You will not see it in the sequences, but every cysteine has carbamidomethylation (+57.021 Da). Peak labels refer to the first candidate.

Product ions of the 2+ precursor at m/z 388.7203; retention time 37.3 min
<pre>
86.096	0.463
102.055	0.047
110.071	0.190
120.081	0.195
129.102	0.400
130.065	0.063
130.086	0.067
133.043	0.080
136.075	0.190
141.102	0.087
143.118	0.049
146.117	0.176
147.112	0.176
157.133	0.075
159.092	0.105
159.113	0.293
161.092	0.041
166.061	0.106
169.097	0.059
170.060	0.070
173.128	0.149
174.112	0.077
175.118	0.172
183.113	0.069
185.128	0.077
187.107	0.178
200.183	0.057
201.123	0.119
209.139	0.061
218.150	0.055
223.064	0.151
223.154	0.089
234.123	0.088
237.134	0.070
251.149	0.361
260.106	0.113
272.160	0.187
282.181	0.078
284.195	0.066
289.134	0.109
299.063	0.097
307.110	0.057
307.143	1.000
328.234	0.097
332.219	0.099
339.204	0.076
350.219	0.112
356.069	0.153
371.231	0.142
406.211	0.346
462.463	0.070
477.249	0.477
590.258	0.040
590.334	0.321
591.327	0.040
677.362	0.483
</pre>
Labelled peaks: [(147.112, "y1 +K"), (406.211, "y3 +CV"), (477.249, "y4 +A"), (590.334, "y5 +I"), (187.107, "b2 +SV"), (371.231, "b4 +IA"), (129.102, "y1-H2O"), (130.086, "y1-NH3"), (169.097, "b2-H2O"), (282.181, "b3-H2O"), (159.113, "a2"), (284.195, "internal VIA"), (86.096, "imm(L/I)"), (133.043, "imm(C(cam))")]
Candidate sequences:
* SVIACVK - likely, 80%
* SVIAVCK - unlikely, 5%

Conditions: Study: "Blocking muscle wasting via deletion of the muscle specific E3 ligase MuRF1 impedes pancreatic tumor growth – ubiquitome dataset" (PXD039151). This one is from Mus musculus. Conditions of this sample: material: tibialis anterior muscle (pooled); extract: diGly (K-ε-GG) ubiquitin remnant peptide enrichment. The peptides come from proteins digested with trypsin. MS/MS on Orbitrap Fusion Lumos, fragmentation by HCD.